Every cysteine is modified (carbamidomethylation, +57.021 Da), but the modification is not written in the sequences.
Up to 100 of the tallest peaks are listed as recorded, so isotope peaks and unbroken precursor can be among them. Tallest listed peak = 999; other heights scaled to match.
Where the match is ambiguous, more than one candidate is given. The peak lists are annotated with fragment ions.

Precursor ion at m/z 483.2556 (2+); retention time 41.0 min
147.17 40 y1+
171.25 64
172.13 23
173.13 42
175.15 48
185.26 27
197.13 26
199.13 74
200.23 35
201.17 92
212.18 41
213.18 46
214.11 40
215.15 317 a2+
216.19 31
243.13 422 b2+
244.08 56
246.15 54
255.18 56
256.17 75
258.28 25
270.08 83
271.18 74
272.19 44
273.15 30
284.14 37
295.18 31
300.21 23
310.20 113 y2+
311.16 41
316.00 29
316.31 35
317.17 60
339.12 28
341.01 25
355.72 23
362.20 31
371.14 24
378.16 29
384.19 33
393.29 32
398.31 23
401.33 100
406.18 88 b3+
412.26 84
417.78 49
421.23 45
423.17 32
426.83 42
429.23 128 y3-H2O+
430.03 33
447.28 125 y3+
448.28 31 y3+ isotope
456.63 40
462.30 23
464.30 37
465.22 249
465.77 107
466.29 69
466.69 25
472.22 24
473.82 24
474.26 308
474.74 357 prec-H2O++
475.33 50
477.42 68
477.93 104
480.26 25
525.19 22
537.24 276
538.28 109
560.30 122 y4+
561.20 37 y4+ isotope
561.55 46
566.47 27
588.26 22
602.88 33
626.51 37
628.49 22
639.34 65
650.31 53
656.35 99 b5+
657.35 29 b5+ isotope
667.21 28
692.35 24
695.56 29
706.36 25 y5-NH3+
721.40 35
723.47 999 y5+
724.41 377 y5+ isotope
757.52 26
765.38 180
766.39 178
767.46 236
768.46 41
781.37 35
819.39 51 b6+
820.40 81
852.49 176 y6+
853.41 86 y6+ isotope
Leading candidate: IEYIHYK
Estimated probability: 0.99
Calculated monoisotopic mass: 964.5018 Da | Precursor mass error: -5.3 ppm | Intensity explained: 43% | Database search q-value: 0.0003 | Source protein: non-specific serine/threonine protein kinase (AB1Y20_011094, A0AB34ILM8) | Residues: 119-125 | Stretches of unproven order: none

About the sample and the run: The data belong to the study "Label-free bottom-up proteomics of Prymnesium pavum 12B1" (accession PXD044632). Taxon: Prymnesium parvum. Protease for the digest: trypsin. How were the spectra acquired? On Orbitrap Fusion, using CID. Fragment masses are of low resolution, good to about 0.5 m/z.